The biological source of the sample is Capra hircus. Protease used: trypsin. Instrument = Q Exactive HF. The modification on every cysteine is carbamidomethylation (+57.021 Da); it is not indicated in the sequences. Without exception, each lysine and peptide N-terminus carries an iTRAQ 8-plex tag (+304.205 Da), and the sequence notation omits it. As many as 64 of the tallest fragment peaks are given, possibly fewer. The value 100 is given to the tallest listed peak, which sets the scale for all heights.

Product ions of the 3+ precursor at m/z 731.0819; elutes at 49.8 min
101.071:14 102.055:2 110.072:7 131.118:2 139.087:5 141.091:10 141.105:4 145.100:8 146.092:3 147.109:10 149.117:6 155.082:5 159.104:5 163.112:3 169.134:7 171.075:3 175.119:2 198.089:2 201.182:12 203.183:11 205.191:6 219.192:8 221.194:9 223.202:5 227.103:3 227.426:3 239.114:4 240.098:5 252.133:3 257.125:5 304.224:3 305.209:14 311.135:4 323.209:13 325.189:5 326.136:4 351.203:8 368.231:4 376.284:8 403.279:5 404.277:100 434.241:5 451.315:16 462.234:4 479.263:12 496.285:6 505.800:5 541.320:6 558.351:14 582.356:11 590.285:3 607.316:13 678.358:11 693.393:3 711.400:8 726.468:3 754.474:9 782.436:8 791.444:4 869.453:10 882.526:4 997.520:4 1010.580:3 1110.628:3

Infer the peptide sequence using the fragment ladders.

A neutral mass of 2190.224 Da follows from the precursor at m/z 731.0819 with charge 3+.

Reading the y ions from the C-terminus, with water plus a proton (19.018) as the start:
y1 451.315: +432.297 = K(+304.21)
y2 582.356: +131.041 = M
y3 711.400: +129.044 = E
y4 782.436: +71.036 = A
y5 869.453: +87.017 = S
y6 997.520: +128.067 = Q
End of the y ladder to MH+: 1193.71 = an unassigned stretch

Here is the b series, read from the N-terminus and starting from a proton (1.007):
b1 404.277: +403.270 = V with the terminal +304.21
b3 558.351: +154.074 = a gap that could be G + P
b5 754.474: +196.123 = a gap that could be P + V
b6 882.526: +128.052 = Q
b7 1010.580: +128.054 = Q

Across the two ladders, b 1010.580 to the complement of y 997.520: 184.14 = a gap that could be A + L/I

Result: V(154.074 Da)(196.123 Da)QQ(184.14 Da)QSAEMK, incomplete where a mass is shown.

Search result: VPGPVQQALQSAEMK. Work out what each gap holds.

- PG: calculated 154.074, observed 154.074
- PV: calculated 196.121, observed 196.123
- AL: calculated 184.121, observed 184.14
Peptide mass: 2190.229 Da (calculated).

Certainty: confident, 99%
What each peak is:
404.277 b1
451.315 y1
101.071 immonium Q
305.209 whole tag
558.351 b3
607.316 int. PGPVQQ
582.356 y2
869.453 y5
754.474 b5
711.400 y3
782.436 y4
376.284 a1
882.526 b6
997.520 y6
693.393 y3-18
252.133 int. PGP
1110.628 y7
1010.580 b7
102.055 immonium E